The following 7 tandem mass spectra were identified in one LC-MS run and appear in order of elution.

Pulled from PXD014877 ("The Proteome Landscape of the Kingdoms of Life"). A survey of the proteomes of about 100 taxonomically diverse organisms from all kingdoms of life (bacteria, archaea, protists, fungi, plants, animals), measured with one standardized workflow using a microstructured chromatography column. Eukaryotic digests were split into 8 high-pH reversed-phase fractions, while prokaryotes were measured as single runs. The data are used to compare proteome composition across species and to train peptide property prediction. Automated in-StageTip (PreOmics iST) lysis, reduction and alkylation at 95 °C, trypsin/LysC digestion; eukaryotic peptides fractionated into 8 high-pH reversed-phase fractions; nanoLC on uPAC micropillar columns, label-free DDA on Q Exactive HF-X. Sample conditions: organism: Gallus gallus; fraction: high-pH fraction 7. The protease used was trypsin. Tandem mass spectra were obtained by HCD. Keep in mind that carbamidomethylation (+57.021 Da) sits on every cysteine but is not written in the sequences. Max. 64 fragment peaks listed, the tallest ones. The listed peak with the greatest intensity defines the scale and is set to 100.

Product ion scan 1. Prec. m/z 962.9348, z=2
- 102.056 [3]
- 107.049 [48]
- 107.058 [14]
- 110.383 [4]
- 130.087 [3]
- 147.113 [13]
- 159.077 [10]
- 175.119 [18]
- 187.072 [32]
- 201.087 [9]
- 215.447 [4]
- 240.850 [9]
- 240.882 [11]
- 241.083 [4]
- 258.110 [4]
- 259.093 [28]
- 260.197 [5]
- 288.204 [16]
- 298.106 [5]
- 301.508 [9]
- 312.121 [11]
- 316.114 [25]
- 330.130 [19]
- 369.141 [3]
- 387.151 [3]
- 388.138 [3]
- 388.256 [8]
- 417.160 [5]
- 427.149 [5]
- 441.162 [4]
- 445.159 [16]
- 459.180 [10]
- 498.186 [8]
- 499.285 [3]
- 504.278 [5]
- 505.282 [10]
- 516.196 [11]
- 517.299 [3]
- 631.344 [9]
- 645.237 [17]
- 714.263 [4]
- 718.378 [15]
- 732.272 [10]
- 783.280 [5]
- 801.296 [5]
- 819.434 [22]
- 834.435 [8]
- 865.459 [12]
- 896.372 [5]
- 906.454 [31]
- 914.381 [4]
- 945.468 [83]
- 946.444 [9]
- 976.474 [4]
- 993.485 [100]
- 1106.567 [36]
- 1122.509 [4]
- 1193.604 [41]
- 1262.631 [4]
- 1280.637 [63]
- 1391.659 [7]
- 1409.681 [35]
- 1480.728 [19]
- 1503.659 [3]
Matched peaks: 147.11 y1 +K | 260.20 y2 +L | 388.26 y3 +Q | 517.30 y4 +E | 631.34 y5 +N | 718.38 y6 +S | 906.45 y8 +ST | 993.49 y9 +S | 1106.57 y10 +I | 1193.60 y11 +S | 1280.64 y12 +S | 1409.68 y13 +E | 1480.73 y14 +A | 187.07 b2 +GE | 316.11 b3 +E | 445.16 b4 +E | 516.20 b5 +A | 645.24 b6 +E | 732.27 b7 +S | 130.09 y1-NH3 | 499.29 y4-H2O | 1262.63 y12-H2O | 1391.66 y13-H2O | 298.11 b3-H2O | 427.15 b4-H2O | 498.19 b5-H2O | 714.26 b7-H2O | 801.30 b8-H2O | 914.38 b9-H2O | 159.08 a2 | 417.16 a4 | 201.09 int(EA) | 241.08 int(EE-H2O) | 258.11 int(EQ) | 259.09 int(EE) | 312.12 int(EEA-H2O) | 330.13 int(EEA) | 388.14 int(EEE) | 102.06 E immonium
First choice: GEEEAESSISSTSNEQLK
Confidence in the match: 0.99

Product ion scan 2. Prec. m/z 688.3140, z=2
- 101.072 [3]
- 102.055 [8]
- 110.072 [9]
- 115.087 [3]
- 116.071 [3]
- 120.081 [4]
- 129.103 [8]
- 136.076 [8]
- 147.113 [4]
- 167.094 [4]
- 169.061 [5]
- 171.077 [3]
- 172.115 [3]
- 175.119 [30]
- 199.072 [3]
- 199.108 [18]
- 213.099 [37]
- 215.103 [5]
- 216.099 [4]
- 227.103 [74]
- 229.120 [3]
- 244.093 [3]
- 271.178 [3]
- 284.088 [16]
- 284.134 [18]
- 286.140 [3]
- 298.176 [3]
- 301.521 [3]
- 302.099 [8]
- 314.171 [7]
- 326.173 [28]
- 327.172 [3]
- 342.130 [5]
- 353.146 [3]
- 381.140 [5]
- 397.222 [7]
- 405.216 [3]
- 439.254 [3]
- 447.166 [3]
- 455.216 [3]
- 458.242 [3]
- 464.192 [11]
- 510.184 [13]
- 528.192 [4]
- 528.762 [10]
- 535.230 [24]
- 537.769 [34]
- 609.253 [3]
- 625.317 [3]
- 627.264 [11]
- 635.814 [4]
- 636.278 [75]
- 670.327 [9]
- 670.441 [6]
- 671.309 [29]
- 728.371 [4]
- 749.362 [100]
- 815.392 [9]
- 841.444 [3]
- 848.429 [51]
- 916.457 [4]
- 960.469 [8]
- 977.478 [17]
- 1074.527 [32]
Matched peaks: 175.12 y1 +R | 464.19 y3 +CE | 535.23 y4 +A | 636.28 y5 +T | 749.36 y6 +L | 848.43 y7 +V | 977.48 y8 +E | 1074.53 y9 +P | 537.77 y9^2 | 302.10 b3 +EGD | 528.19 b5 +PE | 627.26 b6 +V | 447.17 y3-NH3 | 528.76 y9-H2O^2 | 169.06 b2-H2O | 284.09 b3-H2O | 381.14 b4-H2O | 510.18 b5-H2O | 609.25 b6-H2O | 102.06 a1 | 199.11 int(PE-CO) | 227.10 int(PE) | 229.12 int(EV) | 326.17 int(PEV) | 342.13 int(DPE) | 439.25 int(PEVL)
First choice: EGDPEVLTACER
Confidence in the match: 0.99
Protein: Protein HGH1 homolog (HGH1, A0A8V0Y6C7)

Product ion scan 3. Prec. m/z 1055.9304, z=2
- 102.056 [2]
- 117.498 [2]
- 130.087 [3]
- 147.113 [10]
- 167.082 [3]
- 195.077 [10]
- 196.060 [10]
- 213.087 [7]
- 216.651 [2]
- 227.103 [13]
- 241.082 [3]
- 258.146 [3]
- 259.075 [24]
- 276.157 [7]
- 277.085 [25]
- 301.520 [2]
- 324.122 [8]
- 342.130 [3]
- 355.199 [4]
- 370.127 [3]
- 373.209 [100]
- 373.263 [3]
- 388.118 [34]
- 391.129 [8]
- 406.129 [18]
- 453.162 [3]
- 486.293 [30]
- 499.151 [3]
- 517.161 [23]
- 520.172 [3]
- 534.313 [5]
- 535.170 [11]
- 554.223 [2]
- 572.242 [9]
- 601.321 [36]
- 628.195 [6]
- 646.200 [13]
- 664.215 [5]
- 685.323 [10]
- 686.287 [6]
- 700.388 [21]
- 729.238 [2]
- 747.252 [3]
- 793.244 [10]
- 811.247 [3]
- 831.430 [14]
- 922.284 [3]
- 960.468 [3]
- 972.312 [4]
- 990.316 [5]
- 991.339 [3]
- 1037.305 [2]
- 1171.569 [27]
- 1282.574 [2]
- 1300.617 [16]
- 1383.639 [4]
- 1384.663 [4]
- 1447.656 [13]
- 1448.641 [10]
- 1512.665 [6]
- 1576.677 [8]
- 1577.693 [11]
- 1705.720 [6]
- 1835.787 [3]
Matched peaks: 147.11 y1 +K | 276.16 y2 +E | 373.21 y3 +P | 486.29 y4 +L | 601.32 y5 +D | 700.39 y6 +V | 831.43 y7 +M | 960.47 y8 +E | 1171.57 y10 +NP | 1300.62 y11 +E | 1447.66 y12 +M[Oxidation] | 1576.68 y13 +E | 1705.72 y14 +E | 277.09 b2 +EM[Oxidation] | 406.13 b3 +E | 535.17 b4 +E | 664.22 b5 +E | 811.25 b6 +M[Oxidation] | 130.09 y1-NH3 | 258.15 y2-H2O | 355.20 y3-H2O | 213.09 b2-CH4SO | 259.08 b2-H2O | 342.13 b3-CH4SO | 388.12 b3-H2O | 517.16 b4-H2O | 646.20 b5-H2O | 747.25 b6-CH4SO | 793.24 b6-H2O | 922.28 b7-H2O | 1037.31 b8-NH3 | 102.06 a1 | 227.10 int(PE) | 391.13 int(M[Oxidation]EN) | 520.17 int(EM[Oxidation]EN) | 572.24 int(PEMVD) | 685.32 int(PEMVDL) | 1577.69 y13 isotope
First choice: EM[Oxidation]EEEM[Oxidation]ENPEMVDLPEK
Confidence in the match: 0.99

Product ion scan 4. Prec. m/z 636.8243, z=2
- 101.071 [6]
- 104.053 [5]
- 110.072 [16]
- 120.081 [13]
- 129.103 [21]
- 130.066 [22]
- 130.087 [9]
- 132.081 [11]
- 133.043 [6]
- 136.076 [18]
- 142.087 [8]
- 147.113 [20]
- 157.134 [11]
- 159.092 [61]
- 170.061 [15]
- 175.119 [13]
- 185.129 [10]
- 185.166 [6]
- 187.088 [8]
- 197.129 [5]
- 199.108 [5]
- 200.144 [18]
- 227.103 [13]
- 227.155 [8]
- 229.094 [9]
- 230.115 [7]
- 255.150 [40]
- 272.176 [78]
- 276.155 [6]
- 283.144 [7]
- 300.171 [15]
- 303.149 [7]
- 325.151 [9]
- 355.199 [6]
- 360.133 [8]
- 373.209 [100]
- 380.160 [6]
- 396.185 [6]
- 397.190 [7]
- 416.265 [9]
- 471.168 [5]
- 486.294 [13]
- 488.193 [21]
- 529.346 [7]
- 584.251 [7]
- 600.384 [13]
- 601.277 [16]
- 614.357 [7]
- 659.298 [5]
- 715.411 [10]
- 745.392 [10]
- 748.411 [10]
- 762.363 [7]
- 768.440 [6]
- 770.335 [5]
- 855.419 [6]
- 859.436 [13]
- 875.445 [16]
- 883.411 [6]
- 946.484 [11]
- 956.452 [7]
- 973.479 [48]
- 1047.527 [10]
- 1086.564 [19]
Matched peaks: 147.11 y1 +K | 276.16 y2 +E | 373.21 y3 +P | 486.29 y4 +I | 614.36 y5 +Q | 745.39 y6 +M | 859.44 y7 +N | 973.48 y8 +N | 1086.56 y9 +L | 300.17 b2 +WL | 659.30 b5 +NNM | 129.10 y1-H2O | 130.09 y1-NH3 | 355.20 y3-H2O | 956.45 y8-NH3 | 397.19 b3-NH3 | 770.34 b6-NH3 | 883.41 b7-NH3 | 272.18 a2 | 199.11 int(PE-CO) | 227.10 int(PE) | 229.09 int(NN) | 360.13 int(NNM) | 488.19 int(NNMQ) | 101.07 Q immonium | 104.05 M immonium | 159.09 W immonium
First choice: WLNNMQIPEK
Confidence in the match: 0.99

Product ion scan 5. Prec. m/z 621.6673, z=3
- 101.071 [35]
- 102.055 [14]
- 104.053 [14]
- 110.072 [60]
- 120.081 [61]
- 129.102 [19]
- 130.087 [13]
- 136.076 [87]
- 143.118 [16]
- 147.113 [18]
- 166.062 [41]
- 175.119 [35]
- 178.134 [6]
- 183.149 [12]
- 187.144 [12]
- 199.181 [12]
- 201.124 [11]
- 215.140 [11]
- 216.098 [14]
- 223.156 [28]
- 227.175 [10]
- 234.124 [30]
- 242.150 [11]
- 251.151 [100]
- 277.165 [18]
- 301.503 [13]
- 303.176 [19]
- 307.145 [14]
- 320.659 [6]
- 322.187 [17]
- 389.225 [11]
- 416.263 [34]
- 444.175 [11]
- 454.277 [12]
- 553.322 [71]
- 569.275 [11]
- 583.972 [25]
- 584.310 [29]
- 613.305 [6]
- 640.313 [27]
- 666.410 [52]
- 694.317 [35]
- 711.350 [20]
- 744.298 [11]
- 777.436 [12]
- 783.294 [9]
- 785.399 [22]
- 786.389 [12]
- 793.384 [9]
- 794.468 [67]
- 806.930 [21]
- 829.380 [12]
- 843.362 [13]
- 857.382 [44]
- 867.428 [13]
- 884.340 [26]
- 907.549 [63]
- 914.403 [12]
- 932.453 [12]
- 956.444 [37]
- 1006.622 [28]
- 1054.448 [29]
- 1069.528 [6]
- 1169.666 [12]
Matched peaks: 175.12 y1 +R | 303.18 y2 +Q | 416.26 y3 +L | 553.32 y4 +H | 277.17 y4^2 | 666.41 y5 +I | 794.47 y6 +Q | 907.55 y7 +L | 454.28 y7^2 | 1006.62 y8 +V | 1169.67 y9 +Y | 806.93 y13^2 | 583.97 y14^3 +H | 251.15 b2 +LH | 322.19 b3 +A | 694.32 b6 +DQE | 857.38 b7 +Y | 956.44 b8 +V | 1069.53 b9 +L | 777.44 y6-NH3 | 389.23 y6-NH3^2 | 223.16 a2 | 829.38 a7 | 242.15 int(LQ) | 444.18 int(ADQE) | 101.07 Q immonium | 102.06 E immonium | 110.07 H immonium | 136.08 Y immonium | 584.31 y14^3 isotope
First choice: LHADQEYVLQIHLQR
Confidence in the match: 0.99
Protein: Activating signal cointegrator 1 complex subunit 3 (ascc3, F1NTD6)

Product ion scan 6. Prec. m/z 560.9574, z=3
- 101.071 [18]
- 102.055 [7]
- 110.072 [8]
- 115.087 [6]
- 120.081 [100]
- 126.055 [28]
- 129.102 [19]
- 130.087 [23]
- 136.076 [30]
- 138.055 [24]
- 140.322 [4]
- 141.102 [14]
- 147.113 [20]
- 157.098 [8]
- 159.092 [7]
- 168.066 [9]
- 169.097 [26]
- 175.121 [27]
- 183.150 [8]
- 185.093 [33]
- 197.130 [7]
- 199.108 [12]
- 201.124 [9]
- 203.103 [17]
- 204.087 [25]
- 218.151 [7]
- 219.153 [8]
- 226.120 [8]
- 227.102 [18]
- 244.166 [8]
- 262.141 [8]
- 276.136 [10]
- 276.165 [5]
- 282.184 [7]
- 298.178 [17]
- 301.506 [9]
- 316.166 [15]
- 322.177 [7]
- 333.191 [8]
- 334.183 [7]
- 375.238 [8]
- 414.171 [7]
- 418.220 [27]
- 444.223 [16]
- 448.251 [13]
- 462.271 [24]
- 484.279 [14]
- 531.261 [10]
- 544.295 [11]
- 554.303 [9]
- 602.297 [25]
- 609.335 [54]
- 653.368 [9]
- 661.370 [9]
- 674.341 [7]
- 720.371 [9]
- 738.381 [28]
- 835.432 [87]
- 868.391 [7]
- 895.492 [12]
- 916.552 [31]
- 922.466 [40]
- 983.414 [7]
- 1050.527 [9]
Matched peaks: 175.12 y1 +R | 276.17 y2 +T | 375.24 y3 +V | 462.27 y4 +S | 609.34 y5 +F | 738.38 y6 +E | 835.43 y7 +P | 418.22 y7^2 | 922.47 y8 +S | 1050.53 y9 +Q | 203.10 b2 +TT | 484.28 b5 +LPA | 720.37 y6-H2O | 674.34 y12-H2O^2 | 185.09 b2-H2O | 298.18 b3-H2O | 141.10 int(PA-CO) | 169.10 int(PA) | 199.11 int(PE-CO) | 201.12 int(VT) | 227.10 int(PE) | 276.14 int(FQ) | 282.18 int(LPA) | 316.17 int(PAF) | 444.22 int(PAFQ) | 531.26 int(PAFQS) | 101.07 Q immonium | 102.06 E immonium | 120.08 F immonium
First choice: TTLPAFQSPEFSVTR
Confidence in the match: 0.99
Protein: Sorting nexin (SNX5, F1P337)

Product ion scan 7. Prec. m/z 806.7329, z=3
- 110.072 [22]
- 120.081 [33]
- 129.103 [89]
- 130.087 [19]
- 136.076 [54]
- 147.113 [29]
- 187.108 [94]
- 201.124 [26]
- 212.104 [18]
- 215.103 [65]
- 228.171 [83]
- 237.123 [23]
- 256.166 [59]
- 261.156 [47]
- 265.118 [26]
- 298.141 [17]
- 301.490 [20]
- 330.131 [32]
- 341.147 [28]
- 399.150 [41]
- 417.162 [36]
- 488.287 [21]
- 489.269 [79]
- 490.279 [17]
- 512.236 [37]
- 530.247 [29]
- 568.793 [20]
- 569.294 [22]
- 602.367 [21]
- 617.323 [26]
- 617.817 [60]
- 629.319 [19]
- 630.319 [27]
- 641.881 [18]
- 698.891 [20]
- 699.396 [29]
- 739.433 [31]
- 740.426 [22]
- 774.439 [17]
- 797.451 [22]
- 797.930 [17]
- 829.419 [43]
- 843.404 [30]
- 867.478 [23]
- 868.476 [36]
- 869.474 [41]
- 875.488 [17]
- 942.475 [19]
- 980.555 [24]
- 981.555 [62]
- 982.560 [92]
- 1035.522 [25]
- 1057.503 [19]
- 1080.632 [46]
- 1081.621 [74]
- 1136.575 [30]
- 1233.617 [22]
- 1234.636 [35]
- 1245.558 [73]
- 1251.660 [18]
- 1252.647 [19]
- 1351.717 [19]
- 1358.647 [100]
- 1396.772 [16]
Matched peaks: 147.11 y1 +K | 489.27 y5 | 774.44 y8 +TAL | 875.49 y9 +T | 1035.52 y10 +C | 1136.58 y11 +T | 568.79 y11^2 | 212.10 b2 +NP | 829.42 b7 | 129.10 y1-H2O | 130.09 y1-NH3 | 120.08 F immonium | 569.29 y11^2 isotope
First choice: NPTQFQLPNELTCTTALPGTSK
Confidence in the match: 0.90
Protein: PHD finger protein 12 (PHF12, A0A1D5PLW9)